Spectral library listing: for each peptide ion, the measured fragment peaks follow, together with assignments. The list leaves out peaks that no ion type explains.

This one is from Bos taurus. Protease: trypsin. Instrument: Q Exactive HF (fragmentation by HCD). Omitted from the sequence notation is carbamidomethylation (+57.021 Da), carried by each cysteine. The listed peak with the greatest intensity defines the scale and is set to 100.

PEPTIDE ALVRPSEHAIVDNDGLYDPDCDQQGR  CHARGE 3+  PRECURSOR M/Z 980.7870
110.070 = 10.2 imm. H
175.118 = 13.0 y1
445.746 = 48.4 b8(2+)
481.264 = 75.4 b9(2+)
488.194 = 10.2 y8(2+)
537.805 = 29.2 b10(2+)
587.341 = 13.0 b11(2+)
644.850 = 21.5 b12(2+)
753.413 = 26.9 b7
759.393 = 17.3 b14(2+)
763.315 = 16.2 y6
779.384 = 10.6 b15-17(2+)
787.899 = 40.2 b15(2+)
844.445 = 14.3 b16(2+)
890.478 = 12.8 b8
961.524 = 18.3 b9
975.389 = 100.0 y8
1074.596 = 13.1 b10
1090.418 = 33.0 y9
1173.672 = 11.2 b11
1253.485 = 33.0 y10
1423.583 = 16.5 y12
How sure: confident, 99%

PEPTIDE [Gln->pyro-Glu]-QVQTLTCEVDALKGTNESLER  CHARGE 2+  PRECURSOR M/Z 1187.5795
175.119 = 38.7 y1
339.165 = 38.9 b3
422.202 = 66.3 b4-18
440.213 = 55.0 b4
504.280 = 17.5 y4
535.286 = 56.3 b5-18
553.295 = 39.3 b5
636.336 = 27.9 b6-18
654.344 = 50.9 b6
747.360 = 15.5 y6
848.405 = 14.0 y7
852.412 = 13.0 y15-17(2+)
905.429 = 100.0 y8
911.435 = 27.4 y16(2+)
967.981 = 17.0 y17(2+)
1033.528 = 63.6 y9
1146.611 = 36.4 y10
1178.574 = 30.7 precursor-18(2+)
1217.641 = 64.0 y11
1332.671 = 64.9 y12
1431.744 = 39.7 y13
1560.795 = 29.1 y14
1821.877 = 53.6 y16
How sure: confident, 99%

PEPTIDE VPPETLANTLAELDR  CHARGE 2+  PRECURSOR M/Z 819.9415
169.133 = 30.3 a2
175.119 = 13.7 y1
197.128 = 17.6 b2
227.101 = 5.4 PE internal
324.155 = 4.0 PPE internal
328.151 = 3.9 PET internal
538.287 = 3.6 PPETL internal
603.305 = 5.3 y5
716.392 = 4.3 y6
721.875 = 9.8 y13(2+)
761.398 = 4.8 y14-18(2+)
770.402 = 100.0 y14(2+)
817.443 = 5.4 y7
822.435 = 4.2 b8
931.485 = 12.1 y8
1002.518 = 19.6 y9
1115.601 = 9.1 y10
1216.651 = 12.9 y11
1345.692 = 6.6 y12
1442.747 = 72.0 y13
How sure: confident, 99%